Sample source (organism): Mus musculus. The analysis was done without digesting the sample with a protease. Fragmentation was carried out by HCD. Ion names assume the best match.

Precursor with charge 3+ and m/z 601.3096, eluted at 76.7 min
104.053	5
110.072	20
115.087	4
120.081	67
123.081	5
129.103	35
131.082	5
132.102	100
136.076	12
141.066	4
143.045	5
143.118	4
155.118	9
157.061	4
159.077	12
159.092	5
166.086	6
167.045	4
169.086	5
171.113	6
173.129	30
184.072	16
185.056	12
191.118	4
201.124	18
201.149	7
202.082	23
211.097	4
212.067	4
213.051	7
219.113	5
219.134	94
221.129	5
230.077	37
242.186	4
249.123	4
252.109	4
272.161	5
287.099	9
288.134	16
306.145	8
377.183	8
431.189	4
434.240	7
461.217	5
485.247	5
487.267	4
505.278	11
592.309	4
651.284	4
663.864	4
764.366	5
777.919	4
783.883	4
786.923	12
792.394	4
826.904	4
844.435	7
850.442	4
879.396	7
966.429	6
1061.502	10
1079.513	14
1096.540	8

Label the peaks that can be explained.
y(1) +L: 132.102
y(2) +S: 219.134
y(15)^2: 786.923
y(16)^2 +D: 844.435
b(2) +ND: 230.077
b(3) +G: 287.099
b(6) +LNH: 651.284
b(7) +L: 764.366
b(8) +D: 879.396
b(9) +S: 966.429
b(10) +L: 1079.513
b(15)^2: 792.394
y(2)-H2O: 201.124
y(3)-H2O: 272.161
y(15)-H2O^2: 777.919
b(2)-H2O: 212.067
b(2)-NH3: 213.051
b(10)-H2O: 1061.502
b(15)-NH3^2: 783.883
b(16)-H2O^2: 826.904
a(2): 202.082
int(GT-CO): 131.082
int(GT-H2O): 141.066
int(GL-CO): 143.118
int(GT): 159.077
int(GL): 171.113
int(FA-CO): 191.118
int(FA): 219.113
int(TF-CO): 221.129
int(LK): 242.186
int(TF): 249.123
int(NH): 252.109
int(GTF-H2O): 288.134
int(GTF): 306.145
int(GTFA): 377.183
int(KGTF): 434.240
immonium H: 110.072
immonium F: 120.081

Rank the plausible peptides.
NDGLNHLDSLKGTFASL, 0.99

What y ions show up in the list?
y1, y2, y15 and y16.